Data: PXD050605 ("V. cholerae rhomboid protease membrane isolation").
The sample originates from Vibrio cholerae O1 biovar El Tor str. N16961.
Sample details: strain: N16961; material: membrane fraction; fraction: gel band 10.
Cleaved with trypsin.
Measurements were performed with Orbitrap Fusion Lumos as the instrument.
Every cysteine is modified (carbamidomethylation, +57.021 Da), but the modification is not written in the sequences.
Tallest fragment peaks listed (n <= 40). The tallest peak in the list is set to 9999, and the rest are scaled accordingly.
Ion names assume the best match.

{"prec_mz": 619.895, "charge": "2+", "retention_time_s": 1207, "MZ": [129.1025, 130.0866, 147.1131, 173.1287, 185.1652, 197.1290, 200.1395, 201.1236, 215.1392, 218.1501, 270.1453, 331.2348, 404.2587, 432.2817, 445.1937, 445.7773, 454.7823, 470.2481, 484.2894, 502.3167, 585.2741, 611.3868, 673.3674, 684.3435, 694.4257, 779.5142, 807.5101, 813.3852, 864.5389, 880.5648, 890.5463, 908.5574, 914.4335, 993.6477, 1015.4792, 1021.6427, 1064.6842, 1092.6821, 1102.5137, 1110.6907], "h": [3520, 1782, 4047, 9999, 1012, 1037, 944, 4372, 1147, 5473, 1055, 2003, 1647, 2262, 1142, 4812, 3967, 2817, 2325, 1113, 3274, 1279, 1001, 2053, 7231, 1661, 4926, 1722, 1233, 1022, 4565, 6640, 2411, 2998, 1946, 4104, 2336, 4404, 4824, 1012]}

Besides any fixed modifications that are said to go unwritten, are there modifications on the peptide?
Modifications to report: none.

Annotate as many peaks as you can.
* 147.1131 = y1 +K
* 218.1501 = y2 +A
* 331.2348 = y3 +L
* 432.2817 = y4 +T
* 484.2894 = b4
* 694.4257 = b6 +PL
* 807.5101 = b7 +I
* 404.2587 = b7²⁺
* 908.5574 = b8 +T
* 454.7823 = b8²⁺
* 1021.6427 = b9 +L
* 1092.6821 = b10 +A
* 129.1025 = y1-H2O
* 130.0866 = y1-NH3
* 200.1395 = y2-H2O
* 201.1236 = y2-NH3
* 890.5463 = b8-H2O
* 445.7773 = b8-H2O²⁺
* 502.3167 = b9-H2O²⁺
* 779.5142 = a7
* 880.5648 = a8
* 993.6477 = a9
* 1064.6842 = a10
* 611.3868 = parent-NH3²⁺
* 197.1290 = internal-IT-H2O
* 215.1392 = internal-IT

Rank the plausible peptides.
RVVEPLITLAK (0.99)
Looks chimeric with: SLSIEDISTTEVDGHTR, charge 3, m/z 620.64; its peaks: y4 470.2481, y5 585.2741, y6 684.3435, y7 813.3852, y8 914.4335, y9 1015.4792, y10 1102.5137